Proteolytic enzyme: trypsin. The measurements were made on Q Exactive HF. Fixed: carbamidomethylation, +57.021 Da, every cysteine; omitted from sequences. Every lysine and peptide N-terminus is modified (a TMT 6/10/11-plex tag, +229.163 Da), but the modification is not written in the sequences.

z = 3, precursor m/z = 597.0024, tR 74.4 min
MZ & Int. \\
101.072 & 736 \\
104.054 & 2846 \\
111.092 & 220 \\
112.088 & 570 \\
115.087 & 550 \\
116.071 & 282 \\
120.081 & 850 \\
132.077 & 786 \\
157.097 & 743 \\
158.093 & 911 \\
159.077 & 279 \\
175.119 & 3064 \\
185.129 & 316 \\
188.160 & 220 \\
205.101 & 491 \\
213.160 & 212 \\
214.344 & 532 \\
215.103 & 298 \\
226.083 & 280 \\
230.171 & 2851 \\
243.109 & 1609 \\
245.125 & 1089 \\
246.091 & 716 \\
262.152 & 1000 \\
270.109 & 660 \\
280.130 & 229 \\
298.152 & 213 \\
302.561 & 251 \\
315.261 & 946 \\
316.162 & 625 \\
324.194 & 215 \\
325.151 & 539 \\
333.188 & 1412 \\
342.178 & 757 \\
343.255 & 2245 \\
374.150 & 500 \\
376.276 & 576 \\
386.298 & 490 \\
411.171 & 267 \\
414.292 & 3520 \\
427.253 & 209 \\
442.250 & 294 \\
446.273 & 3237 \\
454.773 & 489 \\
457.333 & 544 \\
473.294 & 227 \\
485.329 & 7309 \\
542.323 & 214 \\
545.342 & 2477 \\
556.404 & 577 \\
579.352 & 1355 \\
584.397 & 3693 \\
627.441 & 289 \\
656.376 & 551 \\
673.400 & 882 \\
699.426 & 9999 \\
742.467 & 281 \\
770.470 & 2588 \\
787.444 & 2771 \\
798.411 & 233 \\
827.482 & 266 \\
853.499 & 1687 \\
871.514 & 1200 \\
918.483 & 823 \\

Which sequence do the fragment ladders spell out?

Precursor m/z = 597.0024, charge = 3+, neutral mass = 1787.985 Da.

y series from the C-terminal end, starting value H2O + H+ (19.018):
y1 175.119: +156.101 = R
y2 262.152: +87.033 = S
y3 333.188: +71.036 = A
y4 446.273: +113.085 = L/I
y5 545.342: +99.069 = V
y6 673.400: +128.058 = Q
y7 787.444: +114.044 = N
y8 918.483: +131.039 = M
Last y ion to whole peptide (MH+): 870.51 = a stretch of undetermined residues

Start at 1.007 (a proton) and follow the b series from the N-terminus:
b1 343.255: +342.248 = L/I with the terminal +229.16
b2 414.292: +71.037 = A
b3 485.329: +71.037 = A
b4 584.397: +99.068 = V
b5 699.426: +115.029 = D
b7 871.514: +172.088 = tentatively A + T, order unknown

That gives LAAVD[172.088]MNQVLASR; these steps do not settle the rest. I and L are not distinguished.

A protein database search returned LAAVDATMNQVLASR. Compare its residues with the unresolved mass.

The gap of 172.088 is AT, calculated 172.085.
The whole peptide comes to 1787.977 Da, against 1787.985 measured.

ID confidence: 99%
Matched peaks: immonium Q (101.072), immonium M (104.054), immonium R-NH3 (112.088), y1-NH3 (158.093), internal AS (159.077), y1 (175.119), internal LA (185.129), internal VL (213.160), internal VD (215.103), whole tag (230.171), internal NQ (243.109), y2-NH3 (245.125), internal MN (246.091), y2 (262.152), a1 (315.261), y3-NH3 (316.162), y3 (333.188), internal NQV (342.178), b1 (343.255), internal MNQ (374.150), a2 (386.298), b2 (414.292), y4 (446.273), a3 (457.333), b3 (485.329), y5 (545.342), a4 (556.404), b4 (584.397), y6-NH3 (656.376), y6 (673.400), b5 (699.426), y7 (787.444), b7-H2O (853.499), b7 (871.514), y8 (918.483)